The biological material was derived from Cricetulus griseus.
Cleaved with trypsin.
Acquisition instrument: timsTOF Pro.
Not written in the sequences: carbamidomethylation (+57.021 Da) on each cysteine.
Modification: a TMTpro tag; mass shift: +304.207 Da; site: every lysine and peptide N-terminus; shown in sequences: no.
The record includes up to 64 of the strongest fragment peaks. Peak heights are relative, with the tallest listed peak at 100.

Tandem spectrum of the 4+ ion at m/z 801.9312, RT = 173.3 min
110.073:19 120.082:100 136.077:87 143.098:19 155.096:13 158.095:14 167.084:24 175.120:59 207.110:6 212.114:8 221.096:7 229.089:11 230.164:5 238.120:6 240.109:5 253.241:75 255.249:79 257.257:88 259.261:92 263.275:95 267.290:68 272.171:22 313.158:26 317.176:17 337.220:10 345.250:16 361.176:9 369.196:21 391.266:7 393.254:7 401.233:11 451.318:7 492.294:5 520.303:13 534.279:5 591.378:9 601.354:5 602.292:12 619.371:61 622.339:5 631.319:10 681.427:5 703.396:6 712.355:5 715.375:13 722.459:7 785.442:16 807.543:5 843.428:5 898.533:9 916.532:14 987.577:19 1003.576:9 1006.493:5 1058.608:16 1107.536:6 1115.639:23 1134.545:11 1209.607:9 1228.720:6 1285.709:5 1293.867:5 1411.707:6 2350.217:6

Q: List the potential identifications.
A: AGSVPSLAAGLFFGSLAGYGAYQLSQDPR
Reliability: fairly confident, 90%

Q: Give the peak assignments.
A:
* 120.08 = Imm-F
* 136.08 = Imm-Y
* 158.10 = y1-NH3
* 175.12 = y1
* 272.17 = y2
* 520.30 = b3
* 591.38 = a4
* 601.35 = b4-H2O
* 602.29 = y5
* 619.37 = b4
* 715.38 = y6
* 785.44 = b6-H2O
* 843.43 = y7
* 898.53 = b7-H2O
* 916.53 = b7
* 987.58 = b8
* 1006.49 = y8
* 1058.61 = b9
* 1115.64 = b10
* 1134.55 = y10
* 1228.72 = b11